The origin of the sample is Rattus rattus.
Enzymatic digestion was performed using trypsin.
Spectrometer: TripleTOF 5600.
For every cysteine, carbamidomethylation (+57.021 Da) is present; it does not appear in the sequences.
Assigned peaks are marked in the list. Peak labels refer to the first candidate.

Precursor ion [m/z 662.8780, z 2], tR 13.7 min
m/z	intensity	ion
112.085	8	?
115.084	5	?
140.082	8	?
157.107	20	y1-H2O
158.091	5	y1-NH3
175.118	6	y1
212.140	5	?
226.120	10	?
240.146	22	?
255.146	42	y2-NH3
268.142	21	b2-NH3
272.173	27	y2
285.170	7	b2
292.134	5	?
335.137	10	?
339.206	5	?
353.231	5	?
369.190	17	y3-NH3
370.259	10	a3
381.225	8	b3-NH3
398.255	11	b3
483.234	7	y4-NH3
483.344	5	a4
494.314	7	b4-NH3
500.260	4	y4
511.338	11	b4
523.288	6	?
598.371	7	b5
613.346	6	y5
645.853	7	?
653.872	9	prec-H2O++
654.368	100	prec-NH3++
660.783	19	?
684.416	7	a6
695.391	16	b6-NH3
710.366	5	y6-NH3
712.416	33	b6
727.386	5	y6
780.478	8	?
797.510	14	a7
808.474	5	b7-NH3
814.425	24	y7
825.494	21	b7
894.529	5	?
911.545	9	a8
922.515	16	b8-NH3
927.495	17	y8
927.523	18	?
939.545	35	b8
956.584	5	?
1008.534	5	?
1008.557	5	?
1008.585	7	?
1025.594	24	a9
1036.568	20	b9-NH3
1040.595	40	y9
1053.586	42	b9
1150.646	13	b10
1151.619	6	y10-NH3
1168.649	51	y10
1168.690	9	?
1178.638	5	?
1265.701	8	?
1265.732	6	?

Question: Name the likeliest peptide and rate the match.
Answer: RQIISNLNNPR, confident

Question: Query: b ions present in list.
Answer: b2, b3, b4, b5, b6, b7, b8, b9 and b10.

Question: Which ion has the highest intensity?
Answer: What appears at m/z 654.368 is prec-NH3++, namely the whole peptide after loss of ammonia.

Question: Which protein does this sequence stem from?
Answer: Low-density lipoprotein receptor-related protein 2 (Lrp2, P98158, Rattus norvegicus), residues 818 to 828; number of other genes with the same peptide: 1.

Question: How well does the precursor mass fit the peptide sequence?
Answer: theoretical_mz=662.8758; error=+3.3 ppm.